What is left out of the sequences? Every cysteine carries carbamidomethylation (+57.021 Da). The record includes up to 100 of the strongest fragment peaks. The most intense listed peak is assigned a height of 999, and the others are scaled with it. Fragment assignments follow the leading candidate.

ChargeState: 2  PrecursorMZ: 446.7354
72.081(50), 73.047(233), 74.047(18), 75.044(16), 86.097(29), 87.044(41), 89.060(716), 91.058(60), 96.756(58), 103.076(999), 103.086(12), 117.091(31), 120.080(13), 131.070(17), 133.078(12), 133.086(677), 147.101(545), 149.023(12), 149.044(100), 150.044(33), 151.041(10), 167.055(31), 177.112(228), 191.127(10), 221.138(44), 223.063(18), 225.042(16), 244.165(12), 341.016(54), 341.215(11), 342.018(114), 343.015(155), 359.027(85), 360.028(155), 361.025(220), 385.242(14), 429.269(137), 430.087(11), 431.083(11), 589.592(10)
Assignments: 244.17 -> y2, 341.22 -> y3
Call: NDHKGPPK
Certainty: fairly confident, 90%
Mods: none; Chemical formula: C38H61N13O12; Precursor mass error: -0.0 ppm; Explained intensity: 0%; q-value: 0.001; Stretches of unproven order: N1-G5, P7-K8

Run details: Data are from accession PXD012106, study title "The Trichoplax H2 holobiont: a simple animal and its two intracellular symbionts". The sample derives from Trichoplax sp. H2. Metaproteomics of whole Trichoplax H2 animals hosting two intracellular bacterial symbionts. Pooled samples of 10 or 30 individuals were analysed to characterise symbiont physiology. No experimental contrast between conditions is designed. Protease for the digest: trypsin. Instrument = Q Exactive; fragmentation = HCD.